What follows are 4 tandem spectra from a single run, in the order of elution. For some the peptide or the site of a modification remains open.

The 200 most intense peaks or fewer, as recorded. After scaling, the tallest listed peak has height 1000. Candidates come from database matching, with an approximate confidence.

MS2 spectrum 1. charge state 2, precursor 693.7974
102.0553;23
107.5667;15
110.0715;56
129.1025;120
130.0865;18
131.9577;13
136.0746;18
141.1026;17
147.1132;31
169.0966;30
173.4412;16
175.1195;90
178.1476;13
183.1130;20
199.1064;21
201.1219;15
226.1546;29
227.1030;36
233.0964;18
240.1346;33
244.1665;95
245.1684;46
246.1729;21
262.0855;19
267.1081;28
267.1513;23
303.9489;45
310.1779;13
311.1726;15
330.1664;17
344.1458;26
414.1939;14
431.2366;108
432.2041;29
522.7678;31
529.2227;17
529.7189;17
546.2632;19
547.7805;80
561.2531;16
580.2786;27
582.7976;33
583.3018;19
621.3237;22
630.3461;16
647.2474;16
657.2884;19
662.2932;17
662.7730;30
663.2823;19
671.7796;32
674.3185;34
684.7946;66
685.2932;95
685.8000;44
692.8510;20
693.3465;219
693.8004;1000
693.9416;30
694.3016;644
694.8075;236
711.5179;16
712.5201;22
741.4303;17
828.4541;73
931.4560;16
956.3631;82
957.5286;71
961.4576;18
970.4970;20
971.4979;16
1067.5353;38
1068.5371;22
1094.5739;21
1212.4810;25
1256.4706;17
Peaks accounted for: 175.1195 [y1 +R], 431.2366 [y3 +QQ], 546.2632 [y4 +D], 674.3185 [y5 +Q], 529.2227 [y8^2 +MTE[+21.9819]], 201.1219 [b2 +LS], 330.1664 [b3 +E], 956.3631 [b8], 1212.4810 [b10 +QQ], 657.2884 [y5-NH3], 183.1130 [b2-H2O], 684.7946 [prec-H2O^2], 685.2932 [prec-NH3^2], 693.8004 [prec^2], 102.0553 [imm(E)], 685.8000 [prec-NH3^2 isotope], 694.3016 [prec^2 isotope], 694.8075 [prec^2 2nd isotope]
Top hit: LSEMTEQDQQR with a sodium ion in place of a proton (+21.982 Da); the site is not settled
Posterior probability: 90%
Next best: none

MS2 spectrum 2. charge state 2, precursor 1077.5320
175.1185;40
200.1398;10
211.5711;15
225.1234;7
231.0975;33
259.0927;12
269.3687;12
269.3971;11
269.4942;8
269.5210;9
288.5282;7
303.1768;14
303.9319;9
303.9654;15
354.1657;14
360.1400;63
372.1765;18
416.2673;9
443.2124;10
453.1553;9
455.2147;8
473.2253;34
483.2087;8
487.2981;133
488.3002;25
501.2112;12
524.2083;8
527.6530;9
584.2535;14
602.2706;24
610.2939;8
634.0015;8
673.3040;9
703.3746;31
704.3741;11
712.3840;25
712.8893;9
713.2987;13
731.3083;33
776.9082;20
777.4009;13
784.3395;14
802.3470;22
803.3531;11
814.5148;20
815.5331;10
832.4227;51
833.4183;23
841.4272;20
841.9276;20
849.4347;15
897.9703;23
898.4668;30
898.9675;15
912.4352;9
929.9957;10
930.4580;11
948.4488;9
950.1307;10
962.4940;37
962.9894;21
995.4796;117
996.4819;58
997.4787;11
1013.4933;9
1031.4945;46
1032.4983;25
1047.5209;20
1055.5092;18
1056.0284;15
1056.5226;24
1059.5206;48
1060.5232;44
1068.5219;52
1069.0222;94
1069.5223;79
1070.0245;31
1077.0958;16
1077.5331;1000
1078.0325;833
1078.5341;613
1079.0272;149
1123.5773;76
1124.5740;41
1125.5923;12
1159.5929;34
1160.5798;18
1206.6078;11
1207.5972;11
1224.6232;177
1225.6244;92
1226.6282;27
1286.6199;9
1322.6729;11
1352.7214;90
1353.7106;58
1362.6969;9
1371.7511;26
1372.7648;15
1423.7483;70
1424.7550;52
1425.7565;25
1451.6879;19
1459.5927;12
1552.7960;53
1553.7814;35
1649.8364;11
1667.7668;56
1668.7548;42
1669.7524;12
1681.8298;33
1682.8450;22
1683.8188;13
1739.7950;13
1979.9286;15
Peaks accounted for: 175.1185 [y1 +R], 1552.7960 [y13], 776.9082 [y13^2], 1681.8298 [y14 +E], 841.4272 [y14^2], 897.9703 [y15^2 +L], 962.4940 [y16^2 +E], 231.0975 [b2 +ET], 360.1400 [b3 +E], 473.2253 [b4 +L], 602.2706 [b5 +E], 1979.9286 [b17], 832.4227 [y14-H2O^2], 455.2147 [b4-H2O], 584.2535 [b5-H2O], 1068.5219 [prec-H2O^2], 1069.0222 [prec-NH3^2], 1077.5331 [prec^2], 354.1657 [int ELE-H2O], 372.1765 [int ELE], 841.9276 [y14^2 isotope], 898.4668 [y15^2 isotope], 898.9675 [y15^2 2nd isotope], 962.9894 [y16^2 isotope], 1069.5223 [prec-NH3^2 isotope], 1070.0245 [prec-NH3^2 2nd isotope], 1078.0325 [prec^2 isotope], 1078.5341 [prec^2 2nd isotope], 1079.0272 [prec^2 3rd isotope], 1682.8450 [y14 isotope]
Top hit: ETELELREQLDM[+15.9949]AGARVR plus a sodium ion in place of a proton (+21.982 Da), site not determined
Posterior probability: 40%
Next best: none of these [60%]

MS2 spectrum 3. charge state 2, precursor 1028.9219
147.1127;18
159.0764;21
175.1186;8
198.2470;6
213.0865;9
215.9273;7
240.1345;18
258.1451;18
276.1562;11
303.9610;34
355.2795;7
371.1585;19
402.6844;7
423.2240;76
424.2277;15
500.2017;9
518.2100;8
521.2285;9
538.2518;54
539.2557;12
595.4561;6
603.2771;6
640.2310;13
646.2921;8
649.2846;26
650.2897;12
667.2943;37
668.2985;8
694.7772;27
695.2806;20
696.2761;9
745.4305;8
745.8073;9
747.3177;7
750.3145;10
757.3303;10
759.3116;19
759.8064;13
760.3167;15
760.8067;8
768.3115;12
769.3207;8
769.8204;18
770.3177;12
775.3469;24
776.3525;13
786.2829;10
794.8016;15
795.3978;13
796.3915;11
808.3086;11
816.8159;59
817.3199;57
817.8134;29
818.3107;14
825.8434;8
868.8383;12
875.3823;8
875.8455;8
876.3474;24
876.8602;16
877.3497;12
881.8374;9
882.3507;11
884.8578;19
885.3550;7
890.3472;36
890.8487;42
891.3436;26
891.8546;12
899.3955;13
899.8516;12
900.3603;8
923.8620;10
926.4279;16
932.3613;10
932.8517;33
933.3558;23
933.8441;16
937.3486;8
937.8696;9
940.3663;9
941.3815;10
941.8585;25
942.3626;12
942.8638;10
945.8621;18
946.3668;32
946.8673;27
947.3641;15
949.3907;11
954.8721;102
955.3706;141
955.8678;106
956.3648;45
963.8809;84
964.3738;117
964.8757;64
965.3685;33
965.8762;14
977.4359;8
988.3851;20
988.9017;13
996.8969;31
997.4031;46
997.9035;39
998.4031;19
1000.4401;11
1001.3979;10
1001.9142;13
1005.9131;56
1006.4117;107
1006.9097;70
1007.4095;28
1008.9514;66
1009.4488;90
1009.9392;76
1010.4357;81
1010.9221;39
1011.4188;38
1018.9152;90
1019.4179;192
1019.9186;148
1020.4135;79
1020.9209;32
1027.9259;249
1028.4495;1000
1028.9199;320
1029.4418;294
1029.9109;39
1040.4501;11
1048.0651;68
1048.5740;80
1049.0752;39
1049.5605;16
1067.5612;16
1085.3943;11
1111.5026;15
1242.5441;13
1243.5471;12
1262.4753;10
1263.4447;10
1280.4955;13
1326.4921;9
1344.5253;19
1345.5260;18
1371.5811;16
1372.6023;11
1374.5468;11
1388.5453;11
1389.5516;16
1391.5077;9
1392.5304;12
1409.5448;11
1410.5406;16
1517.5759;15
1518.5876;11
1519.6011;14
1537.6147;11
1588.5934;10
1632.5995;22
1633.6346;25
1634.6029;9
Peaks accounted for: 147.1127 [y1 +K], 276.1562 [y2 +E], 423.2240 [y3 +F], 538.2518 [y4 +D], 667.2943 [y5 +E], 795.3978 [y6 +K], 926.4279 [y7 +M], 1111.5026 [y9 +AN], 159.0764 [b2 +SA], 518.2100 [b5 +ETE], 1519.6011 [b13], 258.1451 [y2-H2O], 521.2285 [y4-NH3], 649.2846 [y5-H2O], 825.8434 [y13-H2O^2], 876.8602 [y14-NH3^2], 941.3815 [y15-NH3^2], 371.1585 [b4-H2O], 500.2017 [b5-H2O], 882.3507 [b15-H2O^2], 1028.9199 [prec^2], 424.2277 [y3 isotope], 539.2557 [y4 isotope], 650.2897 [y5-H2O isotope], 668.2985 [y5 isotope]
Top hit: SAETEKEM[+15.9949]ANMKEDFEK plus an aluminium ion in place of three protons (+23.958 Da), site not determined
Posterior probability: 90%
Next best: none

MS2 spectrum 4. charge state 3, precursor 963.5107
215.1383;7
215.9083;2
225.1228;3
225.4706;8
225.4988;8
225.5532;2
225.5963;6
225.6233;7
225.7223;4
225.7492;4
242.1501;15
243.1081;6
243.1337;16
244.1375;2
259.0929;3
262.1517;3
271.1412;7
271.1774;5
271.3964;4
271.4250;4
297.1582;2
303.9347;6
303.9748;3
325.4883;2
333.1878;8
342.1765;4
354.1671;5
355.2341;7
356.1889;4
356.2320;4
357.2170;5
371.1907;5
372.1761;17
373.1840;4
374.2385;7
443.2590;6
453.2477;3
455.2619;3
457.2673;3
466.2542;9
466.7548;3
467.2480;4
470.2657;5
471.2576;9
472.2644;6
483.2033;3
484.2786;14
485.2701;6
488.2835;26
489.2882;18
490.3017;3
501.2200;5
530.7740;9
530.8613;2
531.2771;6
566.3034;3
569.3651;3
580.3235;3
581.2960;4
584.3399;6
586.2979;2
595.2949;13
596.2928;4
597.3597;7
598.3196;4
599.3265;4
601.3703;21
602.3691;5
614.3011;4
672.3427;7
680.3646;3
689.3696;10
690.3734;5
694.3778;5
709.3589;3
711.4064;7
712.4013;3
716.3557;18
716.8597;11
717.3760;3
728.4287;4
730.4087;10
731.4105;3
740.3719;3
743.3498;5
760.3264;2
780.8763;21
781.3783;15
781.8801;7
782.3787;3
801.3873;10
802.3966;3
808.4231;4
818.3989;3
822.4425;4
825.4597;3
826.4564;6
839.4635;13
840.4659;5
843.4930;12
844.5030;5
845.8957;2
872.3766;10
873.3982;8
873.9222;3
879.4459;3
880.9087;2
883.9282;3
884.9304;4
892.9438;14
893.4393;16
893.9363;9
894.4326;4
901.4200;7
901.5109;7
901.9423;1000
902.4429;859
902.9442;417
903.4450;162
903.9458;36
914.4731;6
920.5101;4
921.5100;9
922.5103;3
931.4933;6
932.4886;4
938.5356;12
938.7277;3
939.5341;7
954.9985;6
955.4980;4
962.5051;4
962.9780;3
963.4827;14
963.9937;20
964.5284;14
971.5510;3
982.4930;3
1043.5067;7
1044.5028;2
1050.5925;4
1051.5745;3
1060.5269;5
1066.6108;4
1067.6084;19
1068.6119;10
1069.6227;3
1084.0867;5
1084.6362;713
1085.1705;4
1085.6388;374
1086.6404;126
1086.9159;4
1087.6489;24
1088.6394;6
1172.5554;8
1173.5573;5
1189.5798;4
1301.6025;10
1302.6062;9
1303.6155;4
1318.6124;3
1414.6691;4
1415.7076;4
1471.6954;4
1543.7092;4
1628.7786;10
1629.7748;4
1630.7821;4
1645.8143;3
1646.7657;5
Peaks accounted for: 488.2835 [y4], 601.3703 [y5 +I], 1084.6362 [y9], 271.1774 [y2-NH3], 470.2657 [y4-H2O], 471.2576 [y4-NH3], 584.3399 [y5-NH3], 1067.6084 [y9-NH3], 825.4597 [b7-H2O], 826.4564 [b7-NH3], 354.1671 [int ELE-H2O], 372.1761 [int ELE], 472.2644 [y4-NH3 isotope], 489.2882 [y4 isotope], 602.3691 [y5 isotope], 1068.6119 [y9-NH3 isotope], 1069.6227 [y9-NH3 2nd isotope], 1085.6388 [y9 isotope], 1086.6404 [y9 2nd isotope], 1087.6489 [y9 3rd isotope]
Top hit: SELRMLLSVM[+15.9949]EGELEARDLVIEALR
Posterior probability: 35%
Next best: none of these [65%]

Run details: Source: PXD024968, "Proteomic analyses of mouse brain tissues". Taxonomy: Mus musculus. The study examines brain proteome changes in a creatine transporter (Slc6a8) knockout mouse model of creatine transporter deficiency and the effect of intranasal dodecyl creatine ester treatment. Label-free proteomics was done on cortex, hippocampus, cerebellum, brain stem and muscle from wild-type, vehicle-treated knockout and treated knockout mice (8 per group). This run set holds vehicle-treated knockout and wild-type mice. Cleaved with trypsin. Precursors were fragmented using HCD; instrument: Q Exactive HF.